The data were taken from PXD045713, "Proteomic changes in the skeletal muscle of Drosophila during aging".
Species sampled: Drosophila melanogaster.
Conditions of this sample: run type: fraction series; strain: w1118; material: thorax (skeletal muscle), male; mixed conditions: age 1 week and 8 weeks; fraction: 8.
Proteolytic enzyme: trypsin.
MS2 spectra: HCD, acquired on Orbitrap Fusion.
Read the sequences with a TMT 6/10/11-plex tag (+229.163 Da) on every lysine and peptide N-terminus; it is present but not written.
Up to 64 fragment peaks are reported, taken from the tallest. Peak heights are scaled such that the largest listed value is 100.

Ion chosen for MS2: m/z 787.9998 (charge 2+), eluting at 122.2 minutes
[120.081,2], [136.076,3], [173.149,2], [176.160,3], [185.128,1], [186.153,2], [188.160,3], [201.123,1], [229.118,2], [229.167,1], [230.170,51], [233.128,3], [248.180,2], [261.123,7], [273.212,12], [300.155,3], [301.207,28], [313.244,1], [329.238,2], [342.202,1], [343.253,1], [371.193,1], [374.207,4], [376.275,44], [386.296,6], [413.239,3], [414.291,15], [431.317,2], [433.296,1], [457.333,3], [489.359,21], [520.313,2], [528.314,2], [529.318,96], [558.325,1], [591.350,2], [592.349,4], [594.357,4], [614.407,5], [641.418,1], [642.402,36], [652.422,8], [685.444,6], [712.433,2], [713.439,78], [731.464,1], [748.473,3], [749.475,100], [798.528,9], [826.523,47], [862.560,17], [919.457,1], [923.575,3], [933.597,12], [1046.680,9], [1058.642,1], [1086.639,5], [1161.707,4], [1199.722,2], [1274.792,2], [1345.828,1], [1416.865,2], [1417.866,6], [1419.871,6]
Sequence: ALDIALPYIK [0.99]
Modified residues: only the fixed ones
Chemical formula: C70[13C]8H129N13[15N]2O18
Calculated mass: 1573.9849 Da
Mass error: +0.1 ppm
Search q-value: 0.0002
Stretches of unproven order: none
Ions assigned:
749.475  y4
529.318  b3
713.439  b5
230.170  cleaved tag
826.523  b6
376.275  y1
642.402  b4
301.207  b1
489.359  y2
862.560  y5
414.291  b2
273.212  a1
933.597  y6
1046.680  y7
798.528  a6
652.422  y3
261.123  int. PY
685.444  a5
386.296  a2
1086.639  b8
614.407  a4
1161.707  y8
374.207  int. LPY
233.128  int. PY-CO
300.155  int. DIA
923.575  b7
413.239  int. LDIA
136.076  immonium Y
1199.722  b9
1274.792  y9
229.118  int. LD
342.202  int. LDI
201.123  int. LD-CO
1058.642  a8
185.128  int. IA
731.464  y4-H2O